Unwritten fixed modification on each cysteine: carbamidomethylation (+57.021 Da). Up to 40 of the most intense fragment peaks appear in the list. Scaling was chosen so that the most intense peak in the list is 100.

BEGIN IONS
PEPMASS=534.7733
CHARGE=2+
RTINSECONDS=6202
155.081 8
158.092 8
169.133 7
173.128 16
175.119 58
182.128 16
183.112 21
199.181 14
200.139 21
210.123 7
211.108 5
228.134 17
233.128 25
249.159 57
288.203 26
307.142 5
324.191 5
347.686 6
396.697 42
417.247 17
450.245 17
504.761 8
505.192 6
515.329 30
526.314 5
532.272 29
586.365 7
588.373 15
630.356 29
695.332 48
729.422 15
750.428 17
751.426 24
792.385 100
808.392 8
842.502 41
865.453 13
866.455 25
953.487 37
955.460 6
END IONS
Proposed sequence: IYPYDELR, high
Elemental formula: C50H73N11O15 | Calculated mass: 1067.5288 Da | Precursor error: +3.1 ppm | Cleavages seen: 7 of 7 | Protein: Ribonuclease R (rnr, Q9HUM7) | Residues: 618-625 | Stretches of unproven order: none
Ions assigned:
158.09 → y1-NH3
175.12 → y1
249.16 → a2
288.20 → y2
396.70 → y6++
417.25 → y3
505.19 → internal PYDE
532.27 → y4
695.33 → y5
792.39 → y6
955.46 → y7

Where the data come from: In terms of species, the sample is from Pseudomonas aeruginosa PAO1. Recorded for this sample: material: cells; medium: M9 minimal medium; time: 16 h (mid-log phase). For digestion, trypsin was used. Data were collected on Q Exactive.